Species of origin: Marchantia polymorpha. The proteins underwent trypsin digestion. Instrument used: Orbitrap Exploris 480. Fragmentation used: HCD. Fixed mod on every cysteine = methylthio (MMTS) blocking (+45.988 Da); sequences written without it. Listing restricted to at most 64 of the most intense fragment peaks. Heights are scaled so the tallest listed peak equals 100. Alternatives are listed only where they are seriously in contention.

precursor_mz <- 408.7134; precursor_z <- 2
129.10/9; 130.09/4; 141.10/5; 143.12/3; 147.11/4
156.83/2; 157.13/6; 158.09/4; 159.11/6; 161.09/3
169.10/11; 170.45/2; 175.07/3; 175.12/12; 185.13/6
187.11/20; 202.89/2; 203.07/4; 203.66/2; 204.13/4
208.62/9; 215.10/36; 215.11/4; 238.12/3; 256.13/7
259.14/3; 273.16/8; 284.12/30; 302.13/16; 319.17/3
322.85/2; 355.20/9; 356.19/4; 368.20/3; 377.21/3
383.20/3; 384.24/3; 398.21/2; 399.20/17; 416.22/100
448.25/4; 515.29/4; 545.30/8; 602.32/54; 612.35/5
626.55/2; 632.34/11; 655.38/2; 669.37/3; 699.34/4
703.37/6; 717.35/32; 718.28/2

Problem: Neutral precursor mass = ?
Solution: M = (m/z − 1.00728) × 2 = 815.412 Da.

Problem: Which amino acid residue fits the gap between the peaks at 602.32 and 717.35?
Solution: The separation is 115.03, consistent with aspartate (D) at residue mass 115.03.

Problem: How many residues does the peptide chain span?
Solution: The peptide has 8 residues.

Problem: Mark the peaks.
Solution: 158.09 (y_1-17); 175.07 (internal DS-28); 175.12 (y_1); 187.11 (a_2); 203.07 (internal DS); 208.62 (y_4(2+)); 215.10 (b_2); 215.11 (y_2-17); 284.12 (b_3-18); 302.13 (b_3); 319.17 (y_3); 398.21 (y_4-18); 399.20 (y_4-17); 416.22 (y_4); 515.29 (y_5); 602.32 (y_6); 699.34 (y_7-18); 717.35 (y_7)

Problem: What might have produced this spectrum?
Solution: VDSVPSGR
Confidence in the match: 99%
Other contenders: none found